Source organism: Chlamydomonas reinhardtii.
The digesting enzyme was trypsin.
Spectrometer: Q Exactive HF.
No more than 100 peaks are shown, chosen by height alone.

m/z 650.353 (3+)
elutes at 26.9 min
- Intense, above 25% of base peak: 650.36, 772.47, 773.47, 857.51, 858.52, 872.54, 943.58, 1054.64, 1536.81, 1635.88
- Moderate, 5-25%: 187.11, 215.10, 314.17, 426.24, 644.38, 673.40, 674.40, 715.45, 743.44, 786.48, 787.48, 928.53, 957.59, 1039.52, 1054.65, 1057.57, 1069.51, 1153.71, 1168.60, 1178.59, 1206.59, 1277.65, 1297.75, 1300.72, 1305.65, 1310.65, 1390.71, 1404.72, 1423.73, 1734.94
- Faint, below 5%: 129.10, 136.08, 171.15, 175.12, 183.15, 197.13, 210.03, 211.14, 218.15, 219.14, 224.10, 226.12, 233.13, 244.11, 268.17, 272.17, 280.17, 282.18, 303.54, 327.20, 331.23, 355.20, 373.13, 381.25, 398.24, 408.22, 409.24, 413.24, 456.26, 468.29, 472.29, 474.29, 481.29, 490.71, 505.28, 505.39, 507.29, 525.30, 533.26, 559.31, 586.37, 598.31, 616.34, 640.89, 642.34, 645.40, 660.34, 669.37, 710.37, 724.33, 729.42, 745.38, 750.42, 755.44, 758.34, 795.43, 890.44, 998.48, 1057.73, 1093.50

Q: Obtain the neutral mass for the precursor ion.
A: Neutral mass: 1948.037 Da; formula: (m/z − 1.00728) × 3.

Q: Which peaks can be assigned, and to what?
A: 129.10 [y1-H2O], 187.11 [a2], 215.10 [b2], 218.15 [y2], 314.17 [b3], 331.23 [y3], 413.24 [b4], 468.29 [y4], 598.31 [y11 2+], 650.36 [precursor 3+], 1039.52 [y10], 1178.59 [y11-NH3], 1310.65 [y12], 1423.73 [y13], 1536.81 [y14], 1635.88 [y15], 1734.94 [y16]

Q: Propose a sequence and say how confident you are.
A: DVVVLIDREQGGEAHLAK
Confidence: 99%
Other candidates: nothing close